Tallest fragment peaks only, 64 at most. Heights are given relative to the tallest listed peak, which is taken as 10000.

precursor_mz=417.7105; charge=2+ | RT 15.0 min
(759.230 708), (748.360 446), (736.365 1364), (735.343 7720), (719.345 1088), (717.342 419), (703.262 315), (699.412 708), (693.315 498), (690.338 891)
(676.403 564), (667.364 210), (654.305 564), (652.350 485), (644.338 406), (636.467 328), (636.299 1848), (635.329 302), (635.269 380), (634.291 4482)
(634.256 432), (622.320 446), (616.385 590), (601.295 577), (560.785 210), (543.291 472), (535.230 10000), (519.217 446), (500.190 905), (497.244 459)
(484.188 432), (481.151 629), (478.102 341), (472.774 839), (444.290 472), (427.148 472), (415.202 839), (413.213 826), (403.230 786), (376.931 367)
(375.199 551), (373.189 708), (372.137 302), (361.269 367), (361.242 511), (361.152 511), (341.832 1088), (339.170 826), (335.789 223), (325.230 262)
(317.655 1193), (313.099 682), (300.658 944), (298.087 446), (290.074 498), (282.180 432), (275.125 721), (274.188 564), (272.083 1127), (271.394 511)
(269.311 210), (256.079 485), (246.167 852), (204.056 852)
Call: VTVC(cam)EAR (prob. 95%)
Modifications: carbamidomethylation on C4 | Molecular formula: C33H59N11O12S | Monoisotopic mass: 833.4065 Da | Error: -0.1 ppm | Intensity explained: 43% | Bond coverage: 4 of 6 | Source protein: Pyridine nucleotide-disulfide oxidoreductase domain-containing protein 2 (CCNA_03221, A0A0H3CEC1) | Species: Caulobacter vibrioides | Neutral mass: 833.406 Da | Order not fixed by the main ion series: E5-R7
Peak identities: {"375.199": "y3", "535.230": "y4", "634.291": "y5", "317.655": "y5++", "735.343": "y6", "717.342": "y6-H2O", "282.180": "b3-H2O", "361.152": "internal-TVC(cam)"}

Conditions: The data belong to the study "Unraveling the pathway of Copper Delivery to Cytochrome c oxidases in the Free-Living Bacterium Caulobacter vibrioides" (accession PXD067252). Species: Caulobacter vibrioides NA1000. Conditions of this sample: strain: NA1000; material: whole cells. Cleavage enzyme: trypsin. Instrument: timsTOF Pro.